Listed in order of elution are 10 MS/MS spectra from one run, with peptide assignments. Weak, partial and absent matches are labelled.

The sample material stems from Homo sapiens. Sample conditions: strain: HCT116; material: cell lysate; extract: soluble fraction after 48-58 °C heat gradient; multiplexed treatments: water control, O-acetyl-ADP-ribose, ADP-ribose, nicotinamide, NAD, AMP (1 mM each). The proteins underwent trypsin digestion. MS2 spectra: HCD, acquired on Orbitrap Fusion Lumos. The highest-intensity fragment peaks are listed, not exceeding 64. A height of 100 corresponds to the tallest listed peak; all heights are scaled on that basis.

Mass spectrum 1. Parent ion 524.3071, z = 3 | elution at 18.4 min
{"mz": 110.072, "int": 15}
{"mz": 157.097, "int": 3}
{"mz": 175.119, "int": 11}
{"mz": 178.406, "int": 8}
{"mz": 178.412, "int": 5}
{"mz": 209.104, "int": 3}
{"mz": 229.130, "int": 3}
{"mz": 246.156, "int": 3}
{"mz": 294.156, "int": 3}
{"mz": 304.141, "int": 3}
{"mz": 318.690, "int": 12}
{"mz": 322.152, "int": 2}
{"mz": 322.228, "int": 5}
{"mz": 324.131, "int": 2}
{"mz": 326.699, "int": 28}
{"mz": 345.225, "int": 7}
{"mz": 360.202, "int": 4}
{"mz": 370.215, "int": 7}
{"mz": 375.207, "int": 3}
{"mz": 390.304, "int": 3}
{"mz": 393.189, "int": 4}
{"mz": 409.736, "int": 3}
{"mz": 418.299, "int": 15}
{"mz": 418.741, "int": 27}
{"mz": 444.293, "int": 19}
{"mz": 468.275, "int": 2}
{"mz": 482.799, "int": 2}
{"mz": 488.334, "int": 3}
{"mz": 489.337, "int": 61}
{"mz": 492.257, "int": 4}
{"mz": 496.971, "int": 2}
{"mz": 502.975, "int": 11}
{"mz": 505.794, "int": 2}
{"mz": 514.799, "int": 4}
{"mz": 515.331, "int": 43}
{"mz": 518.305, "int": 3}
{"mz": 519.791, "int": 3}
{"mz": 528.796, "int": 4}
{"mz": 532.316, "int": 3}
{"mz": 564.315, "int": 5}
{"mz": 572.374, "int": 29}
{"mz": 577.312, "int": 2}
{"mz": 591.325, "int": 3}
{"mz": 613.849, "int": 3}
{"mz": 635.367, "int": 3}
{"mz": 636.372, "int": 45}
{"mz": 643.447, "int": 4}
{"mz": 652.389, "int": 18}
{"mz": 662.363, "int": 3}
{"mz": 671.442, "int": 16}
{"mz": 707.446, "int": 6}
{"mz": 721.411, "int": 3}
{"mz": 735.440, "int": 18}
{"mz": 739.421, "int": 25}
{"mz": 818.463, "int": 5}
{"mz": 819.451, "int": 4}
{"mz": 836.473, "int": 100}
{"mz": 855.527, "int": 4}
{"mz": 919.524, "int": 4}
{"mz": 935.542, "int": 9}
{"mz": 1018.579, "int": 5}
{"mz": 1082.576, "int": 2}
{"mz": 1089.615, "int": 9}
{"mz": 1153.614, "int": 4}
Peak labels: 175.12 [y1], 246.16 [y2], 345.23 [y3], 444.29 [y4], 515.33 [y5], 652.39 [y6], 326.70 [y6 2+], 739.42 [y7], 370.22 [y7 2+], 836.47 [y8], 418.74 [y8 2+], 935.54 [y9], 468.28 [y9 2+], 1082.58 [y10], 1153.61 [y11], 577.31 [y11 2+], 418.30 [b1], 489.34 [b2], 636.37 [b3], 735.44 [b4], 919.52 [b6], 528.80 [b7 2+], 564.32 [b8 2+], 613.85 [b9 2+], 229.13 [y2-NH3], 635.37 [y6-NH3], 721.41 [y7-H2O], 818.46 [y8-H2O], 819.45 [y8-NH3], 409.74 [y8-H2O 2+], 1018.58 [y10-CH4SO], 1089.62 [y11-CH4SO], 572.37 [b3-CH4SO], 671.44 [b4-CH4SO], 855.53 [b6-CH4SO], 519.79 [b7-H2O 2+], 390.30 [a1], 707.45 [a4], 502.98 [parent-CH4SO 3+], 518.31 [parent-H2O 3+], 209.10 [int HA], 304.14 [int PSH-H2O], 322.15 [int PSH], 393.19 [int PSHA], 492.26 [int PSHAV], 591.33 [int PSHAVV], 110.07 [imm. H]
Call: [TMTpro]-LAM[Oxidation]VPSHAVVAR (confidence 99%)
Mods: a TMTpro tag on the N-terminus and oxidation on M3 | Molecular formula: C63[13C]7H120N18[15N]2O18S | Matched intensity: 90% | Protein match: Serotransferrin (TF, Q29443) | Location: 266-277 | Specificity: one end was not made by the enzyme

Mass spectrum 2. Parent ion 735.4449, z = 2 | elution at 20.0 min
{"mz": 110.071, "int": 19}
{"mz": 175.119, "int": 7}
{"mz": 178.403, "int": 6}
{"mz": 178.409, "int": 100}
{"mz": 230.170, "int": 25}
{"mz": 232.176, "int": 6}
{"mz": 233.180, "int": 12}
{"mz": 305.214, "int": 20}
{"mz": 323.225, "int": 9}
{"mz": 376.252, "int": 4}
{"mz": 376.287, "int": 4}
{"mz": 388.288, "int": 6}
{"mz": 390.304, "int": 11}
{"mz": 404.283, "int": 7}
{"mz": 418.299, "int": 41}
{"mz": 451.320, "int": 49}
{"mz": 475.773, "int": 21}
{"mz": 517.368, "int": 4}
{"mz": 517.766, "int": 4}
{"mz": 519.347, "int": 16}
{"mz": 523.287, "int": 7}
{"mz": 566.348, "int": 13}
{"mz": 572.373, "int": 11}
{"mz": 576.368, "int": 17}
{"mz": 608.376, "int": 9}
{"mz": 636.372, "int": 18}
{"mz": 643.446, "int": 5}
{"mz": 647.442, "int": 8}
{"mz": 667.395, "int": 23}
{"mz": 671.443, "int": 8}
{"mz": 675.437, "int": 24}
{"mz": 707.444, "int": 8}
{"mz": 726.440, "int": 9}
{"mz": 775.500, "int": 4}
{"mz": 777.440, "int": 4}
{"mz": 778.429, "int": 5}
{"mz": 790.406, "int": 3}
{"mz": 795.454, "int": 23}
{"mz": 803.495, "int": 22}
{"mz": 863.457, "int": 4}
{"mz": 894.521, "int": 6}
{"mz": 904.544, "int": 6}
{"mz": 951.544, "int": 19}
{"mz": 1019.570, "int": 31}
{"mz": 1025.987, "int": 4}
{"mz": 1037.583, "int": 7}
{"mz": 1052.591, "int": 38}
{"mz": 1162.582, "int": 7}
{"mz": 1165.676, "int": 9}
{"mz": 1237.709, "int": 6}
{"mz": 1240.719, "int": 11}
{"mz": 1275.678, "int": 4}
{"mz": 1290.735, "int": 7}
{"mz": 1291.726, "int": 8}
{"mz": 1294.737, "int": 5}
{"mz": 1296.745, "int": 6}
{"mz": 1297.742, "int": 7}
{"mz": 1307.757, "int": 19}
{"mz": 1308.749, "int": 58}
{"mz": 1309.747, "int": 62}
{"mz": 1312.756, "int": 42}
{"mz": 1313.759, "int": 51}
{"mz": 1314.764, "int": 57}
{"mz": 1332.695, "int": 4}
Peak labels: 451.32 [y1], 566.35 [y2], 667.40 [y3], 795.45 [y4], 894.52 [y5], 951.54 [y6], 1052.59 [y7], 418.30 [b1], 519.35 [b2], 576.37 [b3], 675.44 [b4], 803.50 [b5], 904.54 [b6], 1019.57 [b7], 777.44 [y4-H2O], 778.43 [y4-NH3], 390.30 [a1], 647.44 [a4], 775.50 [a5], 726.44 [parent-H2O 2+], 305.21 [whole tag]
Call: [TMTpro]-LTGVQTDK[TMTpro] (confidence 99%)
Mods: a TMTpro tag on the N-terminus and a TMTpro tag on K8 | Molecular formula: C52[13C]14H114N12[15N]4O20 | Matched intensity: 36% | Protein match: Integrin alpha-2 (ITGA2, P17301) | Location: 1006-1013 | Specificity: one end was not made by the enzyme

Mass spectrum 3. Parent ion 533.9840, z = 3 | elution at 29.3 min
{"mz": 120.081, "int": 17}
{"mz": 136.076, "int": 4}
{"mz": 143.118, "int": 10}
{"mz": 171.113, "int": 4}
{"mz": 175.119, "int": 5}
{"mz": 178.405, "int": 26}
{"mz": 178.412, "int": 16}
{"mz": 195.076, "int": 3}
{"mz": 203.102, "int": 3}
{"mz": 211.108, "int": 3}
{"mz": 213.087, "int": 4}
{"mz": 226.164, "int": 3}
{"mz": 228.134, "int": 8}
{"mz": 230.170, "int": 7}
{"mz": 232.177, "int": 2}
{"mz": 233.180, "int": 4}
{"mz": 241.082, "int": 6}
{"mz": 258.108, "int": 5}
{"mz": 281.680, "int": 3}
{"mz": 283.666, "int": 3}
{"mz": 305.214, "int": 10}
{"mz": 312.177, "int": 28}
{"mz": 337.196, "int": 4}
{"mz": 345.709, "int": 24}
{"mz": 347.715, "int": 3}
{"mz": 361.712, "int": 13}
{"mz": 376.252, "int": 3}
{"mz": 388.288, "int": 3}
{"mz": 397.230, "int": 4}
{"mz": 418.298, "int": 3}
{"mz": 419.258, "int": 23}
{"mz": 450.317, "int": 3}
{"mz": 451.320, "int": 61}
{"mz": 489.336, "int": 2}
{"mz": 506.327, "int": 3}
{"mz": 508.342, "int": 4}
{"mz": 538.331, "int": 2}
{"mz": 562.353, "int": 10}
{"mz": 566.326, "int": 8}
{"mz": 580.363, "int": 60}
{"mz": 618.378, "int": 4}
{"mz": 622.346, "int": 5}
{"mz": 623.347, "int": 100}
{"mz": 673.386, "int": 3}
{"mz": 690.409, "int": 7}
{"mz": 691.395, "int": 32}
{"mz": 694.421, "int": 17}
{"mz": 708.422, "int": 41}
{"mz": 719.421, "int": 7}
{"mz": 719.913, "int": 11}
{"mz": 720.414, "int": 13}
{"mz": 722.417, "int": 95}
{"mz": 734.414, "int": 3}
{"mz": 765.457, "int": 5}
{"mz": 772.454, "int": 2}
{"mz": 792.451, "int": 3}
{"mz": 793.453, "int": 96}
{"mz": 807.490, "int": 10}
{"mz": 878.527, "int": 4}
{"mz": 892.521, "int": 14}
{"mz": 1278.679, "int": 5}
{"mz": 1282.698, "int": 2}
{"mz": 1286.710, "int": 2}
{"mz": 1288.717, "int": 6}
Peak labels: 451.32 [y1], 226.16 [y1 2+], 580.36 [y2], 708.42 [y3], 807.49 [y4], 878.53 [y5], 419.26 [b1], 566.33 [b2], 623.35 [b3], 722.42 [b4], 793.45 [b5], 892.52 [b6], 562.35 [y2-H2O], 281.68 [y2-H2O 2+], 690.41 [y3-H2O], 691.40 [y3-NH3], 345.71 [y3-H2O 2+], 538.33 [a2], 694.42 [a4], 765.46 [a5], 143.12 [int VA-CO], 171.11 [int VA], 228.13 [int VQ], 258.11 [int QE], 120.08 [imm. F], 305.21 [whole tag]
Call: [TMTpro]-NFGVAVQEK[TMTpro] (confidence 99%)
Mods: a TMTpro tag on the N-terminus and a TMTpro tag on K9 | Molecular formula: C60[13C]14H120N14[15N]4O20 | Matched intensity: 75% | Protein match: Proteasome activator complex subunit 1 (PSME1, Q06323) | Location: 147-155 | Specificity: one end was not made by the enzyme

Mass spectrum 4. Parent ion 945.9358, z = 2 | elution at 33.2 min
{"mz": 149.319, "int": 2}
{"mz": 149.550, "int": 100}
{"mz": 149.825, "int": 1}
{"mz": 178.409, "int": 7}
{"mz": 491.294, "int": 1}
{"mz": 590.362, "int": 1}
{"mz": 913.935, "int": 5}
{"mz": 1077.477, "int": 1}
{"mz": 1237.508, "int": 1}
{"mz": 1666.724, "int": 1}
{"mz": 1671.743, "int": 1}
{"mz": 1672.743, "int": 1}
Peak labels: 491.29 [b1], 590.36 [b2], 1077.48 [y10-CH4SO], 1237.51 [y11-CH4SO], 913.94 [parent-CH4SO 2+]
Call: [TMTpro]-WVC[Carbamidomethyl]PGGGDIC[Carbamidomethyl]M[Oxidation]YR (confidence 45%) or [TMTpro]-WVC[Carbamidomethyl]P[Oxidation]GGGDIC[Carbamidomethyl]MYR (confidence 10%) or none of these (confidence 45%)

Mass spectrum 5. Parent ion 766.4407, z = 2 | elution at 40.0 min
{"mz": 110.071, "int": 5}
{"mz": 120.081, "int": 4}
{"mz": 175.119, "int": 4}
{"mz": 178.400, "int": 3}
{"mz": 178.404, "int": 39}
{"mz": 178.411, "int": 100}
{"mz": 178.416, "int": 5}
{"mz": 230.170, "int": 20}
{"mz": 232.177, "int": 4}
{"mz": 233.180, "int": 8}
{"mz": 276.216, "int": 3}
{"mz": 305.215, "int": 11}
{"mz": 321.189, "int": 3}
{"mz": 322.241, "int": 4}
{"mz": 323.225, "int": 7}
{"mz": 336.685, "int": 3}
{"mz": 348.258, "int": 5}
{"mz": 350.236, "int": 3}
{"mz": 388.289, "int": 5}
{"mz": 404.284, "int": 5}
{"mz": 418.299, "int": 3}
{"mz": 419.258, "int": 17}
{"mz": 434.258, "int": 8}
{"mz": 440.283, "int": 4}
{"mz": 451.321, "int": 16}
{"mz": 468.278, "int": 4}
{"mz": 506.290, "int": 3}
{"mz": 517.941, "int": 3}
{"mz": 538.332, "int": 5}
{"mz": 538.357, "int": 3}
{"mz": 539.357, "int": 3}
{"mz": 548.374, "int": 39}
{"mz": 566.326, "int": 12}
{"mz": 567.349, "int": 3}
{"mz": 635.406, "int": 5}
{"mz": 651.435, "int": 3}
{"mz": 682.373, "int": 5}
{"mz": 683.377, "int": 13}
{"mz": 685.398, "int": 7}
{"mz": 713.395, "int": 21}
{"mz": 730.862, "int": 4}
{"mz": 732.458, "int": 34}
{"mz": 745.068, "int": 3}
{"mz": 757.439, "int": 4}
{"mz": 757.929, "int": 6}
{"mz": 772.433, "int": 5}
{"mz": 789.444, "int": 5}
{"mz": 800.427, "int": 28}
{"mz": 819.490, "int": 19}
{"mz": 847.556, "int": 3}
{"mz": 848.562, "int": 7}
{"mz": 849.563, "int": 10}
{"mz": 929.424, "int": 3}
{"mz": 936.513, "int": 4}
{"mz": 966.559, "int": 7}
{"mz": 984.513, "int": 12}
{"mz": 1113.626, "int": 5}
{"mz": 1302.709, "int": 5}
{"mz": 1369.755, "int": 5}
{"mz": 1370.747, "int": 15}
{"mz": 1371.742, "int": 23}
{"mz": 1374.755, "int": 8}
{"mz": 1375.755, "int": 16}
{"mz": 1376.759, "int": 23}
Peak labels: 451.32 [y1], 548.37 [y2], 635.41 [y3], 732.46 [y4], 819.49 [y5], 966.56 [y6], 1113.63 [y7], 419.26 [b1], 566.33 [b2], 713.40 [b3], 800.43 [b4], 984.51 [b6], 538.33 [a2], 685.40 [a3], 772.43 [a4], 757.44 [parent-H2O 2+], 757.93 [parent-NH3 2+], 120.08 [imm. F], 305.22 [whole tag]
Call: [TMTpro]-NFFSPSPK[TMTpro] (confidence 99%)
Mods: a TMTpro tag on the N-terminus and a TMTpro tag on K8 | Molecular formula: C60[13C]14H112N12[15N]4O18 | Matched intensity: 38% | Protein match: Negative elongation factor B (NELFB, Q8WX92) | Location: 186-193 | Specificity: one end was not made by the enzyme

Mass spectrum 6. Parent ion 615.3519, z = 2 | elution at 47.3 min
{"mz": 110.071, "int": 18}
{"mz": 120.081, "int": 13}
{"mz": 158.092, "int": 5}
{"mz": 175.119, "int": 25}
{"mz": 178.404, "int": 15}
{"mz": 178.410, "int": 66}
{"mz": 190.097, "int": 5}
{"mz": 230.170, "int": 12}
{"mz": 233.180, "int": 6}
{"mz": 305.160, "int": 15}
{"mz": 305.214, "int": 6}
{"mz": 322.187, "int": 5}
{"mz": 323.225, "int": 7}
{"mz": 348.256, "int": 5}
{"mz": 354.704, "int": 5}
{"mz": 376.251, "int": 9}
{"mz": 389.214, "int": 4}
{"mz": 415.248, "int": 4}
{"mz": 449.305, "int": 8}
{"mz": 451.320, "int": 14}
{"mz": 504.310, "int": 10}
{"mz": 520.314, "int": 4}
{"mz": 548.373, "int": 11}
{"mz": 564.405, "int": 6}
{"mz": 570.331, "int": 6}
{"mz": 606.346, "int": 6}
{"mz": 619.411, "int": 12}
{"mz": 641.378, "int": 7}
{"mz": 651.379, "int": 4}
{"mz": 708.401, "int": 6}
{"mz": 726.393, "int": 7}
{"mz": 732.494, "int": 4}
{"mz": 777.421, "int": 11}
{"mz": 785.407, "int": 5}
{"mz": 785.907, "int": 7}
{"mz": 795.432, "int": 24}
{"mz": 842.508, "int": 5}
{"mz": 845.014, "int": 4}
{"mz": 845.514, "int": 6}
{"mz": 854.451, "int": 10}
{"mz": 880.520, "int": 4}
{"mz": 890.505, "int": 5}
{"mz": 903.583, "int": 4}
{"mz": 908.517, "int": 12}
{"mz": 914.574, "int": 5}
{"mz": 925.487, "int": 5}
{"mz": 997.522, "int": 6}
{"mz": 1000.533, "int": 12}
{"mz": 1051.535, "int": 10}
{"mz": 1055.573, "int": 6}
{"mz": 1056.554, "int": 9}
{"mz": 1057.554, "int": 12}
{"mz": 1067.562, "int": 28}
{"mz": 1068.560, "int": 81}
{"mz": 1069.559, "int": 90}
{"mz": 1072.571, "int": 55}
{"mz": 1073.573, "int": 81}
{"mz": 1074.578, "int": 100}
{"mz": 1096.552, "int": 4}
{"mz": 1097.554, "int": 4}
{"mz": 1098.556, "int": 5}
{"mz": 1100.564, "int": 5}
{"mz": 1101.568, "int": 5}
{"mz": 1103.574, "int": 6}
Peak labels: 175.12 [y1], 322.19 [y2], 726.39 [y6], 854.45 [y7], 376.25 [b1], 504.31 [b2], 651.38 [b3], 708.40 [b4], 795.43 [b5], 908.52 [b6], 158.09 [y1-NH3], 305.16 [y2-NH3], 777.42 [b5-H2O], 890.51 [b6-H2O], 348.26 [a1], 880.52 [a6], 606.35 [parent-H2O 2+], 120.08 [imm. F], 305.21 [whole tag]
Call: [TMTpro]-AQFGSIFR (confidence 50%) or [TMTpro]-AQFGSLFR (confidence 50%)

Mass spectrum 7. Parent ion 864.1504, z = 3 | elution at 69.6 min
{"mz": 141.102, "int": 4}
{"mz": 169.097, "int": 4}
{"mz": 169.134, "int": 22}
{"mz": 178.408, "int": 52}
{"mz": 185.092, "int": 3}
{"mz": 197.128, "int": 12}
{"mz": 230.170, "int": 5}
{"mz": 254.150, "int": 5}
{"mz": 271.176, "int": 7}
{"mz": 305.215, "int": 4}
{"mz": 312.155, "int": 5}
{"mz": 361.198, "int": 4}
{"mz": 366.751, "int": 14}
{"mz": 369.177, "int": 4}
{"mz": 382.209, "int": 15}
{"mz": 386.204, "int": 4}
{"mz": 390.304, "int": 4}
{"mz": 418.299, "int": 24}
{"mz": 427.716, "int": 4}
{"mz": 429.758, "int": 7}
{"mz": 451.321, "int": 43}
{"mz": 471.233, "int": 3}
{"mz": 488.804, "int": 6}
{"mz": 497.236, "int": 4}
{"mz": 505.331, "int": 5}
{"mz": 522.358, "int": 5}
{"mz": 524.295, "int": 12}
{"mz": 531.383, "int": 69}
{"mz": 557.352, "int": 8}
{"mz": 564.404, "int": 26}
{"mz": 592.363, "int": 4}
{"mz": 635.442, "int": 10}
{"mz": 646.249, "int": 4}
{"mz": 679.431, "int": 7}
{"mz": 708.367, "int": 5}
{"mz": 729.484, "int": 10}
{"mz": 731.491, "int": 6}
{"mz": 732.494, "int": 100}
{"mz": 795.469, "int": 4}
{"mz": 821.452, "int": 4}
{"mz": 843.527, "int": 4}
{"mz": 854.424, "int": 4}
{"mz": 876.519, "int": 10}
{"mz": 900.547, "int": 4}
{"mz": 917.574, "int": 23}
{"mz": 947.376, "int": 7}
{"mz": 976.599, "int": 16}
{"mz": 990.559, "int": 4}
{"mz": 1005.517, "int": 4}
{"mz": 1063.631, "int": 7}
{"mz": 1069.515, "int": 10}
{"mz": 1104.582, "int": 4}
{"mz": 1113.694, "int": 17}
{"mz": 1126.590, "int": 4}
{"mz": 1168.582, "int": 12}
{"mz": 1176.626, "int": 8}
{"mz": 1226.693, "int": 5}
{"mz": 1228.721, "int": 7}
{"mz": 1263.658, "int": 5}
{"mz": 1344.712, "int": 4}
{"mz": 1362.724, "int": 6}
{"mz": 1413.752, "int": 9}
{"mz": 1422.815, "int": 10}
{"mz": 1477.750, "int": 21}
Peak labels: 451.32 [y1], 564.40 [y2], 635.44 [y3], 732.49 [y4], 366.75 [y4 2+], 917.57 [y6], 1113.69 [y8], 557.35 [y8 2+], 1228.72 [y9], 418.30 [b1], 531.38 [b2], 729.48 [b4], 876.52 [b5], 990.56 [b6], 1176.63 [b8], 1263.66 [b9], 1362.72 [b10], 1477.75 [b11], 843.53 [y5-NH3], 900.55 [y6-NH3], 1344.71 [b10-H2O], 1413.75 [b11-CH4SO], 390.30 [a1], 141.10 [int PA-CO], 169.10 [int PA], 169.13 [int PV-CO], 197.13 [int PV], 254.15 [int PVG], 312.16 [int VDP], 369.18 [int DPVG], 382.21 [int PVGQ], 646.25 [int PTM[Oxidation]NGE], 305.22 [whole tag]
Call: [TMTpro]-ILPTM[Oxidation]NGESVDPVGQPALK[TMTpro] (confidence 99%)
Mods: a TMTpro tag on the N-terminus, oxidation on M5 and a TMTpro tag on K19 | Molecular formula: C102[13C]14H194N24[15N]4O35S | Matched intensity: 69% | Protein match: Activator of 90 kDa heat shock protein ATPase homolog 1 (AHSA1, O95433) | Location: 164-182 | Specificity: one end was not made by the enzyme

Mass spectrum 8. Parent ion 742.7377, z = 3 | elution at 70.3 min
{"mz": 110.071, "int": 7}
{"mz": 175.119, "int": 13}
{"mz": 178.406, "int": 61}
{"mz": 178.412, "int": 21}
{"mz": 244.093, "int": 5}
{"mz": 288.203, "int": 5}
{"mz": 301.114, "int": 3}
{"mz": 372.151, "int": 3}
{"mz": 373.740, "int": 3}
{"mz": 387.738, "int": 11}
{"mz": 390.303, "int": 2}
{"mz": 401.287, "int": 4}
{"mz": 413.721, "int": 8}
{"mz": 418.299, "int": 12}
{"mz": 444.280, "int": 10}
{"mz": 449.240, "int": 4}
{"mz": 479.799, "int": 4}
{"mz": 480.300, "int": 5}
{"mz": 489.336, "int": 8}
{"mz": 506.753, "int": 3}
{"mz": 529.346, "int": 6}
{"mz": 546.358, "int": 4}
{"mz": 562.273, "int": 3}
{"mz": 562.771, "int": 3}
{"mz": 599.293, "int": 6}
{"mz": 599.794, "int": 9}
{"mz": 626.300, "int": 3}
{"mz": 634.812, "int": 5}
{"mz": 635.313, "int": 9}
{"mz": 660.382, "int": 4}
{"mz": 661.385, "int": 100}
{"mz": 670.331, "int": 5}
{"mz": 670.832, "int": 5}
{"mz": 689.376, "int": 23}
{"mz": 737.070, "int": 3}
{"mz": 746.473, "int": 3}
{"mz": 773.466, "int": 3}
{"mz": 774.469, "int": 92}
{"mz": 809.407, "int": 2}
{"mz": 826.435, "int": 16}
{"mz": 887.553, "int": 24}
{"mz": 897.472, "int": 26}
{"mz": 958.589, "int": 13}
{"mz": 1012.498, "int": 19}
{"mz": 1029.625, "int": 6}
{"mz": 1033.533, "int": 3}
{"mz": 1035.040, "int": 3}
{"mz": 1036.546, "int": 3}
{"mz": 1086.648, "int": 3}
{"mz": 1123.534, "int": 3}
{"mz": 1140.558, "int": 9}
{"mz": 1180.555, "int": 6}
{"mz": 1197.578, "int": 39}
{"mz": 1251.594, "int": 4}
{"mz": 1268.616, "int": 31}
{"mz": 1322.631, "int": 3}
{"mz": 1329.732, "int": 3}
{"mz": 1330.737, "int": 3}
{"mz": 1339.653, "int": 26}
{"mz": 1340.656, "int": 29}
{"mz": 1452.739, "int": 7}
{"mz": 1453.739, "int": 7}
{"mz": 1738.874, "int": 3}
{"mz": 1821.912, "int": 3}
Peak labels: 175.12 [y1], 288.20 [y2], 401.29 [y3], 529.35 [y4], 689.38 [y5], 826.44 [y6], 413.72 [y6 2+], 897.47 [y7], 449.24 [y7 2+], 1012.50 [y8], 506.75 [y8 2+], 1140.56 [y9], 1197.58 [y10], 599.29 [y10 2+], 1268.62 [y11], 634.81 [y11 2+], 1339.65 [y12], 670.33 [y12 2+], 1452.74 [y13], 418.30 [b1], 489.34 [b2], 546.36 [b3], 661.39 [b4], 774.47 [b5], 887.55 [b6], 958.59 [b7], 1029.63 [b8], 1086.65 [b9], 1329.73 [b11], 809.41 [y6-NH3], 1123.53 [y9-NH3], 562.27 [y9-NH3 2+], 1180.56 [y10-NH3], 1251.59 [y11-NH3], 626.30 [y11-NH3 2+], 1322.63 [y12-NH3], 390.30 [a1], 746.47 [a5], 737.07 [parent-NH3 3+], 244.09 [int QD], 301.11 [int GQD], 372.15 [int AGQD], 110.07 [imm. H], 562.77 [y9-NH3 2+ 13C], 670.83 [y12 2+ 13C], 1330.74 [b11 13C], 1340.66 [y12 13C], 1453.74 [y13 13C]
Call: [TMTpro]-LAGDILAAGQDAHC[Carbamidomethyl]QLLR (confidence 99%)
Mods: a TMTpro tag on the N-terminus and carbamidomethylation on C14 | Molecular formula: C89[13C]7H161N27[15N]2O29S | Matched intensity: 80% | Protein match: Guanine nucleotide-exchange factor SEC12 (PREB, Q9HCU5) | Location: 77-94 | Specificity: one end was not made by the enzyme

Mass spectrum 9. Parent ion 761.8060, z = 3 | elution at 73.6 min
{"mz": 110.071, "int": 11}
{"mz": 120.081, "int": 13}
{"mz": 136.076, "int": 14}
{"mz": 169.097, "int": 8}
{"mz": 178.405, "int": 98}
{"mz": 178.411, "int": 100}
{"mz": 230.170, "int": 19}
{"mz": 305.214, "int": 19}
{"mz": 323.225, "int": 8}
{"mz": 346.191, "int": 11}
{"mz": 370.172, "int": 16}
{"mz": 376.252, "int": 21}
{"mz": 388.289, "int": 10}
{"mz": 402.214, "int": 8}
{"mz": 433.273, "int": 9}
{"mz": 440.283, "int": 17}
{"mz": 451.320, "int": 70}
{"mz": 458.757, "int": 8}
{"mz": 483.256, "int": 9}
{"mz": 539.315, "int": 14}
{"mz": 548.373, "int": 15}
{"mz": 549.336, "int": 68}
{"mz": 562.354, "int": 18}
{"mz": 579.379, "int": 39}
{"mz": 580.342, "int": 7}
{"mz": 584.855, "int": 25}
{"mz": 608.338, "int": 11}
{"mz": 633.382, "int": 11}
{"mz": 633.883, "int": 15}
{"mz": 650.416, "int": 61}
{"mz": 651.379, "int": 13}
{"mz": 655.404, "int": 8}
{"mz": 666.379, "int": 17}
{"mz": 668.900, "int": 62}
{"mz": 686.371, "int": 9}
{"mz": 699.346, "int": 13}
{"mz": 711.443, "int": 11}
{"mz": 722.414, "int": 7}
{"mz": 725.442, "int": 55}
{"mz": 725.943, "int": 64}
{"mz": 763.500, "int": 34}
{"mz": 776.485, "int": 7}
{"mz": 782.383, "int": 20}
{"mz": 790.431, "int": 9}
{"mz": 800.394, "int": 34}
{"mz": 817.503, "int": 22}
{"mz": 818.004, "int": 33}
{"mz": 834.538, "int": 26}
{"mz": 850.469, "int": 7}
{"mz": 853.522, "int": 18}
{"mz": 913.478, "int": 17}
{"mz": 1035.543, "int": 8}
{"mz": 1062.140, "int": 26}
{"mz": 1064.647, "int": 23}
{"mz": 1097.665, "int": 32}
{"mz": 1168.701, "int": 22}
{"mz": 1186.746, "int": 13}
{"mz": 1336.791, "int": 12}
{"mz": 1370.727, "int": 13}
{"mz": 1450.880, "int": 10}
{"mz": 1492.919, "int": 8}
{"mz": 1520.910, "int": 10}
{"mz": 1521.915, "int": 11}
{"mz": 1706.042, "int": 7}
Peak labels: 451.32 [y1], 579.38 [y2], 650.42 [y3], 763.50 [y4], 834.54 [y5], 1186.75 [y9], 1097.67 [b7], 549.34 [b7 2+], 1168.70 [b8], 584.86 [b8 2+], 633.38 [b9 2+], 1336.79 [b10], 668.90 [b10 2+], 725.44 [b11 2+], 1520.91 [b12], 817.50 [b13 2+], 1492.92 [a12], 169.10 [int AP], 305.21 [whole tag], 633.88 [b9 2+ 13C], 725.94 [b11 2+ 13C], 818.00 [b13 2+ 13C], 1521.92 [b12 13C]
Call: [TMTpro]-TRPPIIDAPALALAQK[TMTpro] (confidence 99%)
Mods: a TMTpro tag on the N-terminus and a TMTpro tag on K16 | Molecular formula: C92[13C]14H181N23[15N]4O27 | Matched intensity: 50% | Protein match: Multifunctional protein CAD (CAD, P27708) | Location: 1506-1521 | Specificity: one end was not made by the enzyme

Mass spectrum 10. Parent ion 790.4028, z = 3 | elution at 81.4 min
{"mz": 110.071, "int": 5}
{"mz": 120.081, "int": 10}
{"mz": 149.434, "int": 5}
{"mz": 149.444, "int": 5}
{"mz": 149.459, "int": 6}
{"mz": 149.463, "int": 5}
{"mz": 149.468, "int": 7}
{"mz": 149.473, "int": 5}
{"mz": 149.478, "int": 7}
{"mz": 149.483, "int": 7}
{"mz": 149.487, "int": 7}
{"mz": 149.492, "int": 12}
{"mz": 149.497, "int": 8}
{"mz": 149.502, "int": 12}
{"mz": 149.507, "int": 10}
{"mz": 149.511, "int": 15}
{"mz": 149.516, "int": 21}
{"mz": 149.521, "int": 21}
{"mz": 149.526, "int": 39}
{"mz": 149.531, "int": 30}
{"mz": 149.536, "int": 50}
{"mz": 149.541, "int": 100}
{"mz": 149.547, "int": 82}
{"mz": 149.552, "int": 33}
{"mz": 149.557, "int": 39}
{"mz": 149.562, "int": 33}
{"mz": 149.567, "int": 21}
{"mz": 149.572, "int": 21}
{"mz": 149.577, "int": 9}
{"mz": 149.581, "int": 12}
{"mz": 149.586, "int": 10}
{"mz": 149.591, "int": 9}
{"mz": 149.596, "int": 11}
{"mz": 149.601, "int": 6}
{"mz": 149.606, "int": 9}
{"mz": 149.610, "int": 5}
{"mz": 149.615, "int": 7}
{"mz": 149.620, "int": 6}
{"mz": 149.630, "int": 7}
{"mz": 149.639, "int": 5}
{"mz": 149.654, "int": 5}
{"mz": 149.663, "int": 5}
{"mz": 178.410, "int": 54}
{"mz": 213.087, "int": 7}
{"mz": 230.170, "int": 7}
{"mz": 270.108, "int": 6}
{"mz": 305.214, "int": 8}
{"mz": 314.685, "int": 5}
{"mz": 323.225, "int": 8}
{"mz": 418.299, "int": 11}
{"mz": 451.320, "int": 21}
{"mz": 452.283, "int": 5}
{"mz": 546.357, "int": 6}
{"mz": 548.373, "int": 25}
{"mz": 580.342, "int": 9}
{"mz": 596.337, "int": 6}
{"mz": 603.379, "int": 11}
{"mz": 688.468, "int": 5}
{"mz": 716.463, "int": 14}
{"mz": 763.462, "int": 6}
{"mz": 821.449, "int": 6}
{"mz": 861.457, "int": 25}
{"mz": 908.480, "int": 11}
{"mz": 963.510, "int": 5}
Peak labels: 861.46 [y8], 418.30 [b1], 546.36 [b2], 603.38 [b3], 716.46 [b4], 688.47 [a4], 120.08 [imm. F], 305.21 [whole tag]
Call: [TMTpro]-LQGIN[Deamidated]C[Carbamidomethyl]GPDFTPSFANLGR (confidence 30%) or none of these (confidence 70%)